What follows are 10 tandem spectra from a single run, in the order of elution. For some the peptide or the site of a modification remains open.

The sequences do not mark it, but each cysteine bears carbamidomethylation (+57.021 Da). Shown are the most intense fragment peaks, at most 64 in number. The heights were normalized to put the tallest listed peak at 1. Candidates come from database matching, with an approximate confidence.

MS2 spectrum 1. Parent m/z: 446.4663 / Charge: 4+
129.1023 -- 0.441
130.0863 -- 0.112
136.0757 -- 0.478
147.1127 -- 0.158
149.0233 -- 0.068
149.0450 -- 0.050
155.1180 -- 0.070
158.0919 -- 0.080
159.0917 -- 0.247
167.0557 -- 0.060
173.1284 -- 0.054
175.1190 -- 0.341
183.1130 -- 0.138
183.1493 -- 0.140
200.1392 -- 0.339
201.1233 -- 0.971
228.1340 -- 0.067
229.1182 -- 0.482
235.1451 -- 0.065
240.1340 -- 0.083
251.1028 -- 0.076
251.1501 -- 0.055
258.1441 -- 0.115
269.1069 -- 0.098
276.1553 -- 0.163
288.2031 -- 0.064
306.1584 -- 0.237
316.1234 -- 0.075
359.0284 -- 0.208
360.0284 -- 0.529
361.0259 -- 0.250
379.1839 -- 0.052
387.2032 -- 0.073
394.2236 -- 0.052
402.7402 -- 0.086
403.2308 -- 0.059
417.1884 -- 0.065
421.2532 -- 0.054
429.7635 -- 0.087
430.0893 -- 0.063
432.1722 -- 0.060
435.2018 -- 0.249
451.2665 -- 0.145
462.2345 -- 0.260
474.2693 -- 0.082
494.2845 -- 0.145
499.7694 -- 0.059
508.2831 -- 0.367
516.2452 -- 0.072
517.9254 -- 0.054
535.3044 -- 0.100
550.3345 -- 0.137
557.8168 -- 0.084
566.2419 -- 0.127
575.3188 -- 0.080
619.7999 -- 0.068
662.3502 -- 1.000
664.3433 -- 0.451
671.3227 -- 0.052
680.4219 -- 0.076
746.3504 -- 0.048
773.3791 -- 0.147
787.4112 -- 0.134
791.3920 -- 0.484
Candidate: YMHISNDDEKVYLR (0.90)
Fragment ions:
129.1023 -- 0.441 = ?
130.0863 -- 0.112 = ?
136.0757 -- 0.478 = imm Y
147.1127 -- 0.158 = ?
149.0233 -- 0.068 = ?
149.0450 -- 0.050 = ?
155.1180 -- 0.070 = ?
158.0919 -- 0.080 = y1-NH3
159.0917 -- 0.247 = ?
167.0557 -- 0.060 = ?
173.1284 -- 0.054 = ?
175.1190 -- 0.341 = y1
183.1130 -- 0.138 = ?
183.1493 -- 0.140 = ?
200.1392 -- 0.339 = ?
201.1233 -- 0.971 = ?
228.1340 -- 0.067 = ?
229.1182 -- 0.482 = ?
235.1451 -- 0.065 = ?
240.1340 -- 0.083 = ?
251.1028 -- 0.076 = ?
251.1501 -- 0.055 = ?
258.1441 -- 0.115 = ?
269.1069 -- 0.098 = ?
276.1553 -- 0.163 = ?
288.2031 -- 0.064 = y2
306.1584 -- 0.237 = ?
316.1234 -- 0.075 = ?
359.0284 -- 0.208 = ?
360.0284 -- 0.529 = ?
361.0259 -- 0.250 = ?
379.1839 -- 0.052 = ?
387.2032 -- 0.073 = ?
394.2236 -- 0.052 = ?
402.7402 -- 0.086 = ?
403.2308 -- 0.059 = ?
417.1884 -- 0.065 = ?
421.2532 -- 0.054 = ?
429.7635 -- 0.087 = ?
430.0893 -- 0.063 = ?
432.1722 -- 0.060 = b3
435.2018 -- 0.249 = ?
451.2665 -- 0.145 = y3
462.2345 -- 0.260 = ?
474.2693 -- 0.082 = ?
494.2845 -- 0.145 = ?
499.7694 -- 0.059 = ?
508.2831 -- 0.367 = ?
516.2452 -- 0.072 = ?
517.9254 -- 0.054 = ?
535.3044 -- 0.100 = ?
550.3345 -- 0.137 = y4
557.8168 -- 0.084 = ?
566.2419 -- 0.127 = ?
575.3188 -- 0.080 = ?
619.7999 -- 0.068 = y10(2+)
662.3502 -- 1.000 = ?
664.3433 -- 0.451 = ?
671.3227 -- 0.052 = ?
680.4219 -- 0.076 = ?
746.3504 -- 0.048 = ?
773.3791 -- 0.147 = ?
787.4112 -- 0.134 = ?
791.3920 -- 0.484 = ?

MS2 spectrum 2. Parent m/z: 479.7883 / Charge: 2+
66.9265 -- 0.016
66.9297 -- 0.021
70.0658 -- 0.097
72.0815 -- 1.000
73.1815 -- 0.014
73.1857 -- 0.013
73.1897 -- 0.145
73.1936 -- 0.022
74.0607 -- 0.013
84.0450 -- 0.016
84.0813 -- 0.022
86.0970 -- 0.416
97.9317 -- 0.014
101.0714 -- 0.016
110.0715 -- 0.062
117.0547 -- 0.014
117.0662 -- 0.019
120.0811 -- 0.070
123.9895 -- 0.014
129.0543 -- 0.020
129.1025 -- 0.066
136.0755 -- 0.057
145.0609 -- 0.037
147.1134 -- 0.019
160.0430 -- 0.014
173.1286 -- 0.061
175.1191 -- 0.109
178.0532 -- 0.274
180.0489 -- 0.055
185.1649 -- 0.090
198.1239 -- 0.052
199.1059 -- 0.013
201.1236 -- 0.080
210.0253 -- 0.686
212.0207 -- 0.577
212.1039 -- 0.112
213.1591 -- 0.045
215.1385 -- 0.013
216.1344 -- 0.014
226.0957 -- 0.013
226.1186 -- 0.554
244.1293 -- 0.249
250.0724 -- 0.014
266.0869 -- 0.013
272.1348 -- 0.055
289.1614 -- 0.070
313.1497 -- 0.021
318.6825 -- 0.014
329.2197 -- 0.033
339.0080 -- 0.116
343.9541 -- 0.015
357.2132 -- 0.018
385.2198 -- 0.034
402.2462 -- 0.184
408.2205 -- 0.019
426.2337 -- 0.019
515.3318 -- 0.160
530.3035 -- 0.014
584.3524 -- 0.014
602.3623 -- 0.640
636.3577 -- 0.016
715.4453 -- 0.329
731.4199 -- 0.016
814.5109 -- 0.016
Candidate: unassigned

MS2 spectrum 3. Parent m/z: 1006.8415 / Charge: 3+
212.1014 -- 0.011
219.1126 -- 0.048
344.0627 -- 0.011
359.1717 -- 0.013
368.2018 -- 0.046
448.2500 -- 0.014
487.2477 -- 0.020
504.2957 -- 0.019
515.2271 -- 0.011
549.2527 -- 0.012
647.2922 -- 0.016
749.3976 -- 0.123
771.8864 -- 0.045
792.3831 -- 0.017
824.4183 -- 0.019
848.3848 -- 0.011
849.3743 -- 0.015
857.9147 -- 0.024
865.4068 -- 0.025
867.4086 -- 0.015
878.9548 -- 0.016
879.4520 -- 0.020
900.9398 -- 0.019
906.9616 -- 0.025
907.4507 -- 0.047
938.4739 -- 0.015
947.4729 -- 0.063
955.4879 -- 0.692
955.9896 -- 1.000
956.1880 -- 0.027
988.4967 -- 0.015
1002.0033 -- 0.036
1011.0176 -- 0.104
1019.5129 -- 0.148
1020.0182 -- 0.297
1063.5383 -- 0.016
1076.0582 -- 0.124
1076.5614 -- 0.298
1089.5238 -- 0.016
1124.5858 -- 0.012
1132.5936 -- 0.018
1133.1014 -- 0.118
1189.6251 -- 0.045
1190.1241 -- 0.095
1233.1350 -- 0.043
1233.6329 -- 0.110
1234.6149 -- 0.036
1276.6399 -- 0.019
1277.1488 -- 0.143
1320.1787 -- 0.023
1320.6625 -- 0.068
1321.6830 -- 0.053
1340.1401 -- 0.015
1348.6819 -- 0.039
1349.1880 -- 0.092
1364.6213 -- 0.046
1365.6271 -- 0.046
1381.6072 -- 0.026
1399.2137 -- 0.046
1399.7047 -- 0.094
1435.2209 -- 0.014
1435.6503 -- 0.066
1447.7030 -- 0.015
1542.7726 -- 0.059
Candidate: no confident match

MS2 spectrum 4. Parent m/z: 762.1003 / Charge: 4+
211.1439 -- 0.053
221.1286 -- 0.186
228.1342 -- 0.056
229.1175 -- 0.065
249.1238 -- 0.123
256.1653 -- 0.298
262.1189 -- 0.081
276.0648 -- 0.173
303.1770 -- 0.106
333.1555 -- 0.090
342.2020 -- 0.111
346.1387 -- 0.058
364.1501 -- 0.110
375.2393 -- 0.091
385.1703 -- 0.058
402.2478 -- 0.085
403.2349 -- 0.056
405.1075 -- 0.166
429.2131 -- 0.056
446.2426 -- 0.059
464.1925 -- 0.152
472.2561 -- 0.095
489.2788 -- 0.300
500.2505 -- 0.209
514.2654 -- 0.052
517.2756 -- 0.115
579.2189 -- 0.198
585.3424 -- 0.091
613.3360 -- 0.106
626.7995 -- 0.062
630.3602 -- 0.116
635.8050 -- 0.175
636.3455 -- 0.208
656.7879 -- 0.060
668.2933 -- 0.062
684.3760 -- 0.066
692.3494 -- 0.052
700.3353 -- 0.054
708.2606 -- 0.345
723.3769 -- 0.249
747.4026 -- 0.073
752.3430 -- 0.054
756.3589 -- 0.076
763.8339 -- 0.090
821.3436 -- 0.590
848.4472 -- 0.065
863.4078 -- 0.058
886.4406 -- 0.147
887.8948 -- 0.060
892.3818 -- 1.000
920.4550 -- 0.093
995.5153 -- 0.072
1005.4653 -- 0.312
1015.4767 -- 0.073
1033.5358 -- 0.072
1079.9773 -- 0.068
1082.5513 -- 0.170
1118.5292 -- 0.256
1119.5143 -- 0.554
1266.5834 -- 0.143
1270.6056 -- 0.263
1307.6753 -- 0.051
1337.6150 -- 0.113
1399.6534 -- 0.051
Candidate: none found

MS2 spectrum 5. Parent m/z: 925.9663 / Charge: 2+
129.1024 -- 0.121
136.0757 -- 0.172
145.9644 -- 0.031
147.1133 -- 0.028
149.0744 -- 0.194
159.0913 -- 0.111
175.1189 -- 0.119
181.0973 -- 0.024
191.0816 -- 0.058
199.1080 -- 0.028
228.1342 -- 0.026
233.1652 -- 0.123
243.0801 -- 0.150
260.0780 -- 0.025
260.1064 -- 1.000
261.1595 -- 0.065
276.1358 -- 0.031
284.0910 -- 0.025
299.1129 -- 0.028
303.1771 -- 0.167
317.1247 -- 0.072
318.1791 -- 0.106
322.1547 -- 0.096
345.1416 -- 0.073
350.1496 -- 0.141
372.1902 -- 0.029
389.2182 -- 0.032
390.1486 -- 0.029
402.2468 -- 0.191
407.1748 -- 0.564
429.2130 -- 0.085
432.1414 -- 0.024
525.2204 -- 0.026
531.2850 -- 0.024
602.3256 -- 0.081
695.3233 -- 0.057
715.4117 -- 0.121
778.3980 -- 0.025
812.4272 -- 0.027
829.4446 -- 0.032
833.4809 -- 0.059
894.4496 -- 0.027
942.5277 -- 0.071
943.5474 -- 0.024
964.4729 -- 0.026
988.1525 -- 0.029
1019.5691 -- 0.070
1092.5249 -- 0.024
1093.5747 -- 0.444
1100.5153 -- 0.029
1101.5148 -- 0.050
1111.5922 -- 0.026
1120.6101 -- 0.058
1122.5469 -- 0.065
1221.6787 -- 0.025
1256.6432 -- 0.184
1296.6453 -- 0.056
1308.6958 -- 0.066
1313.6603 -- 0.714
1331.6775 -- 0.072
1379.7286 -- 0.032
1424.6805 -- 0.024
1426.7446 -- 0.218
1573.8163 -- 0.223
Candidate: GTDPTASTTWTFSPILR (0.85); or other (0.15)
Fragment ions:
129.1024 -- 0.121 = ?
136.0757 -- 0.172 = ?
145.9644 -- 0.031 = ?
147.1133 -- 0.028 = ?
149.0744 -- 0.194 = ?
159.0913 -- 0.111 = imm W
175.1189 -- 0.119 = y1
181.0973 -- 0.024 = ?
191.0816 -- 0.058 = ?
199.1080 -- 0.028 = ?
228.1342 -- 0.026 = ?
233.1652 -- 0.123 = ?
243.0801 -- 0.150 = ?
260.0780 -- 0.025 = ?
260.1064 -- 1.000 = ?
261.1595 -- 0.065 = ?
276.1358 -- 0.031 = ?
284.0910 -- 0.025 = ?
299.1129 -- 0.028 = ?
303.1771 -- 0.167 = ?
317.1247 -- 0.072 = ?
318.1791 -- 0.106 = ?
322.1547 -- 0.096 = ?
345.1416 -- 0.073 = ?
350.1496 -- 0.141 = ?
372.1902 -- 0.029 = ?
389.2182 -- 0.032 = ?
390.1486 -- 0.029 = ?
402.2468 -- 0.191 = ?
407.1748 -- 0.564 = ?
429.2130 -- 0.085 = ?
432.1414 -- 0.024 = ?
525.2204 -- 0.026 = ?
531.2850 -- 0.024 = ?
602.3256 -- 0.081 = y10-H2O(2+)
695.3233 -- 0.057 = ?
715.4117 -- 0.121 = y6-NH3
778.3980 -- 0.025 = ?
812.4272 -- 0.027 = ?
829.4446 -- 0.032 = ?
833.4809 -- 0.059 = y7
894.4496 -- 0.027 = ?
942.5277 -- 0.071 = ?
943.5474 -- 0.024 = ?
964.4729 -- 0.026 = ?
988.1525 -- 0.029 = ?
1019.5691 -- 0.070 = y8
1092.5249 -- 0.024 = ?
1093.5747 -- 0.444 = ?
1100.5153 -- 0.029 = ?
1101.5148 -- 0.050 = ?
1111.5922 -- 0.026 = ?
1120.6101 -- 0.058 = y9
1122.5469 -- 0.065 = ?
1221.6787 -- 0.025 = y10
1256.6432 -- 0.184 = ?
1296.6453 -- 0.056 = ?
1308.6958 -- 0.066 = y11
1313.6603 -- 0.714 = ?
1331.6775 -- 0.072 = ?
1379.7286 -- 0.032 = y12
1424.6805 -- 0.024 = ?
1426.7446 -- 0.218 = ?
1573.8163 -- 0.223 = ?

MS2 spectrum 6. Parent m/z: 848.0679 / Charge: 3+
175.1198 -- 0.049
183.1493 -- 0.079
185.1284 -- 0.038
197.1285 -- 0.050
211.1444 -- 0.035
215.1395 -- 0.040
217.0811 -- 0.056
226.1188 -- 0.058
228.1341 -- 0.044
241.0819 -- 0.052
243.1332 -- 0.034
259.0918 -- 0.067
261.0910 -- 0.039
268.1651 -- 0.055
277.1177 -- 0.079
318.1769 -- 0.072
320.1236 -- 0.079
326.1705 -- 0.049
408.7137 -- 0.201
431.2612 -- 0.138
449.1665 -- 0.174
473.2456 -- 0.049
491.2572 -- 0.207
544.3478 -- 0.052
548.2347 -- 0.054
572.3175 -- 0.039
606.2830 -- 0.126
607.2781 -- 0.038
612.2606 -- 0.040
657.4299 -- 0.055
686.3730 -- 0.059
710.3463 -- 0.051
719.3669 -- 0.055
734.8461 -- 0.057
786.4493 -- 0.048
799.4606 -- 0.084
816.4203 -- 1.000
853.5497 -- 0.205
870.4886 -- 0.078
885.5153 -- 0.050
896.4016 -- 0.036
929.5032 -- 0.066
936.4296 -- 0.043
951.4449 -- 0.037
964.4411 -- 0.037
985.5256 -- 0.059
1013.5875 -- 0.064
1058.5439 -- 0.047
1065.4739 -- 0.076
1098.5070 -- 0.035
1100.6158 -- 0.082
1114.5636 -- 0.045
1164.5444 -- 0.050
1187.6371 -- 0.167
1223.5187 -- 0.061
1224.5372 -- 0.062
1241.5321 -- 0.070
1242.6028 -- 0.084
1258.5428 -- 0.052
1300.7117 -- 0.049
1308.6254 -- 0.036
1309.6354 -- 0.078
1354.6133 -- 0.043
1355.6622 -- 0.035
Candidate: none found

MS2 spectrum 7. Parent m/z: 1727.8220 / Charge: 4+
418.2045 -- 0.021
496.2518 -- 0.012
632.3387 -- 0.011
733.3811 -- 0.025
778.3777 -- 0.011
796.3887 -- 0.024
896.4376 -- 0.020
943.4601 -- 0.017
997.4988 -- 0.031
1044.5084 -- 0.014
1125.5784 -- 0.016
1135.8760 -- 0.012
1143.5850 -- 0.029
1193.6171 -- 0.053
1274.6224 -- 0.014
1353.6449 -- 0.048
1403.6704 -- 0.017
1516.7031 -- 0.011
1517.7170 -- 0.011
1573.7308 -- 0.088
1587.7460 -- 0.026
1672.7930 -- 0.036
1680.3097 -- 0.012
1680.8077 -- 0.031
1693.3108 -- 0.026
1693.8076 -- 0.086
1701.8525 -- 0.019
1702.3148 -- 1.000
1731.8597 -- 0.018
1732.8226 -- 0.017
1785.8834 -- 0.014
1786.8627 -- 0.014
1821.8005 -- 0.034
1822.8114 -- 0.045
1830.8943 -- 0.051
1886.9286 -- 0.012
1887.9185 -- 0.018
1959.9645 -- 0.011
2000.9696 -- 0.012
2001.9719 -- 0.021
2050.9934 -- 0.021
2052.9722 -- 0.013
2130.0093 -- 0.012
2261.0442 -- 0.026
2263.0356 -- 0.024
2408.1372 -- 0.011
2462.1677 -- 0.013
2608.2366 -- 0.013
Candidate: unidentified

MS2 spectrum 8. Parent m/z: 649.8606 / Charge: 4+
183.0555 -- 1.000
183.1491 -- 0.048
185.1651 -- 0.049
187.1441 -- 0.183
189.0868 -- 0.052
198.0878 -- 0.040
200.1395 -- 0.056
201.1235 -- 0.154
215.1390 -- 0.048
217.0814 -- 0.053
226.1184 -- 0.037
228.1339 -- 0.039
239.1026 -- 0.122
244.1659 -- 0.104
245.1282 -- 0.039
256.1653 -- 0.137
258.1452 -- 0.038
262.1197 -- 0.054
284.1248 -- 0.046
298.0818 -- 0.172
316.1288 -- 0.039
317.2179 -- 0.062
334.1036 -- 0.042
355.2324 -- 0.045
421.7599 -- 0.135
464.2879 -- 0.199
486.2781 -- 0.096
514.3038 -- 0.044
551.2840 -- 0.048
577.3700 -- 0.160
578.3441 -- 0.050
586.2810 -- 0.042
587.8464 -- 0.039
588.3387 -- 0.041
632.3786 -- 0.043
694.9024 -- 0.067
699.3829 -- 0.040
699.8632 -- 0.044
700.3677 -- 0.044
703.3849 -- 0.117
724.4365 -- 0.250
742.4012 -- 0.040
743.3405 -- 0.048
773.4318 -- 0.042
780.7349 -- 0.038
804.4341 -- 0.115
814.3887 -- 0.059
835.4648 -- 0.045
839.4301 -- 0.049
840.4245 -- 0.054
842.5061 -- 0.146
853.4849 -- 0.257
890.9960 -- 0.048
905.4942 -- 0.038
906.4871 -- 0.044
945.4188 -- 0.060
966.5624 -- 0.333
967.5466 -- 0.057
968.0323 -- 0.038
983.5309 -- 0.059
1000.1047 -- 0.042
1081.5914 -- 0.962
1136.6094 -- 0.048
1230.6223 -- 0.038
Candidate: unknown

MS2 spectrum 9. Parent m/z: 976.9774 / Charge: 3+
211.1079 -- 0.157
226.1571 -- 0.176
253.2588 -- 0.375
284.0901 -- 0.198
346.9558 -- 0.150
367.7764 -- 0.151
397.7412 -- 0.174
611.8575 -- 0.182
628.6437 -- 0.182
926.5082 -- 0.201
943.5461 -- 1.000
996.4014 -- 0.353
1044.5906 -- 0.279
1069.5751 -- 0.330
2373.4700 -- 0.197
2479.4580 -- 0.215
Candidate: no reliable match

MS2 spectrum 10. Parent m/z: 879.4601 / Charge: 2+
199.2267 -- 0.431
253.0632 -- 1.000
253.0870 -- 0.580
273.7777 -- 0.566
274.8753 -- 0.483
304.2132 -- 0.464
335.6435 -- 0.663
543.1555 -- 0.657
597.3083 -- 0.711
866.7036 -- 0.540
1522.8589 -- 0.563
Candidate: no reliable match

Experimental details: Organism of origin: Nematostella vectensis. The sample was digested using trypsin. Instrument: Q Exactive (fragmentation by HCD).